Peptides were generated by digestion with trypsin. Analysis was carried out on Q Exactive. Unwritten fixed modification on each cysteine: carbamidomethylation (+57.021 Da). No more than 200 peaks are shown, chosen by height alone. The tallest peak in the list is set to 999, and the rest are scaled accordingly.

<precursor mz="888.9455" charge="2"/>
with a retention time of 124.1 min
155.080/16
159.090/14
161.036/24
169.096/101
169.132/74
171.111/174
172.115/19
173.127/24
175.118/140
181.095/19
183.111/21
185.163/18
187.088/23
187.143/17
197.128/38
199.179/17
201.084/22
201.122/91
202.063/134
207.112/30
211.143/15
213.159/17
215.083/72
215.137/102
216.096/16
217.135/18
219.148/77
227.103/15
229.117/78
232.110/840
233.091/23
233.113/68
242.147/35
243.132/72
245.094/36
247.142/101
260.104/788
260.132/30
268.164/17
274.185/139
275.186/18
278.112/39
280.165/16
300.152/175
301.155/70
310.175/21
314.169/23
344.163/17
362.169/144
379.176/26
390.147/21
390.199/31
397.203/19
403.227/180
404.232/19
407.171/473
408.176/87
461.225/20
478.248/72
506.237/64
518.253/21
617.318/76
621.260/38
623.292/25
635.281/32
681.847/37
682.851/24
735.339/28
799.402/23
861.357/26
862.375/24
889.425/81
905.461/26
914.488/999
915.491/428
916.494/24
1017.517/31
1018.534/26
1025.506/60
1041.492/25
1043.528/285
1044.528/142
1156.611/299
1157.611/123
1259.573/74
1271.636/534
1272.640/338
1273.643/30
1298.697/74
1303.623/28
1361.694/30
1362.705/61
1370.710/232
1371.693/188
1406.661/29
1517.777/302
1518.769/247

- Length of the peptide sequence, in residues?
  The peptide is 15 residues long.

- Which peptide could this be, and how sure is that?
  CVFVDLEPTVVDEVR
Estimated confidence: 99%

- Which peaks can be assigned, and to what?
  914.49 = y8, 232.11 = a2, 260.10 = b2, 1271.64 = y11, 407.17 = b3, 915.49 = y8 isotope, 1272.64 = y11 isotope, 1517.78 = y13, 1156.61 = y10, 1043.53 = y9, 1518.77 = y13 isotope, 1370.71 = y12, 403.23 = y3, 362.17 = int(FVD), 1044.53 = y9 isotope, 175.12 = y1, 274.19 = y2, 1157.61 = y10 isotope, 215.14 = int(LE-CO), 247.14 = int(VF), 201.12 = int(TV), 408.18 = b3 isotope, 229.12 = int(DL), 219.15 = int(VF-CO), 617.32 = y5, 243.13 = int(LE), 478.25 = a4, 233.11 = a2 isotope, 506.24 = b4, 621.26 = b5, 1273.64 = y11 2nd isotope, 379.18 = a3, 173.13 = int(TV-CO), 916.49 = y8 2nd isotope, 314.17 = int(VVD), 183.11 = int(TV-H2O), 518.25 = y4, 404.23 = y3 isotope, 275.19 = y2 isotope, 227.10 = int(EP)

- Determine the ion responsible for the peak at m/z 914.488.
  The ion y8 gives the peak at m/z 914.488; it corresponds to the last 8 residues (PTVVDEVR), charge 1+.

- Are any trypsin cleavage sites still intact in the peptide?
  Zero.

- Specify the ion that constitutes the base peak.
  The ion observed at m/z 914.488 is y8. It represents the last 8 residues (PTVVDEVR), charge 1+.